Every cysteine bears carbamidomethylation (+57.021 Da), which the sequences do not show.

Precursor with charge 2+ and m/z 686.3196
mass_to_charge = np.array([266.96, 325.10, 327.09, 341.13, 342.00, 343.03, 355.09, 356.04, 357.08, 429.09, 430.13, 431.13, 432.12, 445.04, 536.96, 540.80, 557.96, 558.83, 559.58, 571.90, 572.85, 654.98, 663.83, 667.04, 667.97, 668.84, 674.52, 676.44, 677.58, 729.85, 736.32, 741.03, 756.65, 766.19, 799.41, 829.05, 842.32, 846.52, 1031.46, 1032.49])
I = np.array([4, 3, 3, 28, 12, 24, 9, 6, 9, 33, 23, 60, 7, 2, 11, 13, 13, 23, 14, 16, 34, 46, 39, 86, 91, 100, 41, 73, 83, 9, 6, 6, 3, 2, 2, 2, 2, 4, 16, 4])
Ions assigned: 341.13 (y3) | 431.13 (b4) | 432.12 (b4+i) | 677.58 (precursor-18^2) | 1031.46 (b10) | 1032.49 (b10+i)
Assignment: GNVCGDAKNDPPK, fairly confident
Elemental formula: C55H90N18O21S | Cleavages seen: 2 of 12 | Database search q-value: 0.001 | Protein's organism: Saccharomyces cerevisiae | Residues whose order the peaks leave open: G1-C4, G5-D10, P11-K13

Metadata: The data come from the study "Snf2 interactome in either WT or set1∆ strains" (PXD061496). The biological material was derived from Saccharomyces cerevisiae. Recorded for this sample: material: Snf2-GFP affinity purification; extract: GFP nanobody pull-down, in-gel trypsin digest. Digestion enzyme: trypsin. Instrument for these spectra: Orbitrap Fusion. Expect fragment mass errors of up to 0.5 m/z.